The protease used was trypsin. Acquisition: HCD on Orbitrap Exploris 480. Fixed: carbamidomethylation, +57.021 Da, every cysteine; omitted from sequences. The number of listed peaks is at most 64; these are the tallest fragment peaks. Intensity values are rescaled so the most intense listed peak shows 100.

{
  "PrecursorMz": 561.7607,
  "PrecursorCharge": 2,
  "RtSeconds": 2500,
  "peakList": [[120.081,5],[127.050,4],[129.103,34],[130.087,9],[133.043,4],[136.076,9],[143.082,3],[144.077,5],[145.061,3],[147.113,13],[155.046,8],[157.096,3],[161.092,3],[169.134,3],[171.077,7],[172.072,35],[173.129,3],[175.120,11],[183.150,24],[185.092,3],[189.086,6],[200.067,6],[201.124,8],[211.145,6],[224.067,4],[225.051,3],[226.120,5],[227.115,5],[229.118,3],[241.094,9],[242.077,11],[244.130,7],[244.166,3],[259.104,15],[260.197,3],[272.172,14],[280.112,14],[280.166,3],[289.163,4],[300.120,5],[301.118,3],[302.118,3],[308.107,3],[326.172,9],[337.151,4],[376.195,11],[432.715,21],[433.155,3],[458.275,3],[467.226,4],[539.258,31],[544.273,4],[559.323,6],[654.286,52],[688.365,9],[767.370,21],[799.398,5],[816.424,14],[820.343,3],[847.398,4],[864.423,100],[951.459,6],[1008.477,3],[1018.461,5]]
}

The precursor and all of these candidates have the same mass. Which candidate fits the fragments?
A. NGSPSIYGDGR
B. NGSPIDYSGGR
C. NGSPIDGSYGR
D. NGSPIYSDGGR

It's B: NGSPIDYSGGR.

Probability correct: 0.99
Assigned peaks:
| m/z | ion |
|---|---|
| 864.42 | y8 |
| 654.29 | y6 |
| 172.07 | b2 |
| 539.26 | y5 |
| 183.15 | int PI-CO |
| 432.72 | y8(2+) |
| 767.37 | y7 |
| 259.10 | b3 |
| 175.12 | y1 |
| 376.20 | y4 |
| 242.08 | b3-NH3 |
| 326.17 | int PID |
| 136.08 | Y immonium |
| 241.09 | b3-H2O |
| 201.12 | int ID-CO |
| 155.05 | b2-NH3 |
| 211.15 | int PI |
| 951.46 | y9 |
| 144.08 | a2 |
| 289.16 | y3 |
| 127.05 | int GS-H2O |
| 467.23 | y9-H2O(2+) |
| 847.40 | y8-NH3 |
| 185.09 | int SP |
| 1008.48 | y10 |
| 157.10 | int SP-CO |
| 229.12 | int ID |
| 145.06 | int GS |
Likely interfering peptide: CFQETSPVR (2+), giving b2 308.11, y4 458.28, y5 559.32, y6 688.37, y7 816.42